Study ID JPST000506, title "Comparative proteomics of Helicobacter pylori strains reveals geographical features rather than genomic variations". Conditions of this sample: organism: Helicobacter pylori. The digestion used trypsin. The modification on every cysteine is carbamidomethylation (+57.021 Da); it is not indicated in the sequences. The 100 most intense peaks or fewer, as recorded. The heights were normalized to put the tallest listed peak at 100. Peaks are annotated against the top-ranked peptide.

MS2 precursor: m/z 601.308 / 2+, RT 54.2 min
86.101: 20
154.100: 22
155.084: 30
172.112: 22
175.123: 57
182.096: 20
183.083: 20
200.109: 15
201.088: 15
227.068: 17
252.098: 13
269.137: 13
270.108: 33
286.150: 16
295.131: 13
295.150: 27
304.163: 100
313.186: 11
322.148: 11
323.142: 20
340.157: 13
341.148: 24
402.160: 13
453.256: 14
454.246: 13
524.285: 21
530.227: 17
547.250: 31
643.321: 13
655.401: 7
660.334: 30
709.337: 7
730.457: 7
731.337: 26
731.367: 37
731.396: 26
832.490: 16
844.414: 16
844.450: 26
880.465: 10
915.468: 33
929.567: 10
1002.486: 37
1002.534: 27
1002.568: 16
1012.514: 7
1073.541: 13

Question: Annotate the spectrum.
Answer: {"175.123": "y1 +R", "304.163": "y2 +E", "547.250": "y4 +QD", "660.334": "y5 +L", "731.367": "y6 +A", "844.450": "y7 +L", "1002.534": "y9 +SA", "1073.541": "y10 +A", "286.150": "y2-H2O", "402.160": "y3-NH3", "530.227": "y4-NH3", "182.096": "b2-H2O", "270.108": "b3-NH3", "340.157": "b4-H2O", "341.148": "b4-NH3", "453.256": "b5-H2O", "524.285": "b6-H2O", "880.465": "b9-H2O", "172.112": "a2", "313.186": "int(ALQ)"}

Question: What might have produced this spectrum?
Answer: QASALALQDER
Reliability: 0.99
Close rivals: none close

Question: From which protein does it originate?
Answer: DUF2130 domain-containing protein (C2842_05900, A0AAC8N128, Helicobacter pylori), residues 85 to 95; the same sequence is also encoded elsewhere (other genes: 24).

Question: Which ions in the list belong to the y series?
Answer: y1, y2, y4, y5, y6, y7, y9 and y10.

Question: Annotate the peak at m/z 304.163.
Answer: The m/z 304.163 peak is y2, meaning the last 2 residues (ER), charge 1+.

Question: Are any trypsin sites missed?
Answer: No missed sites.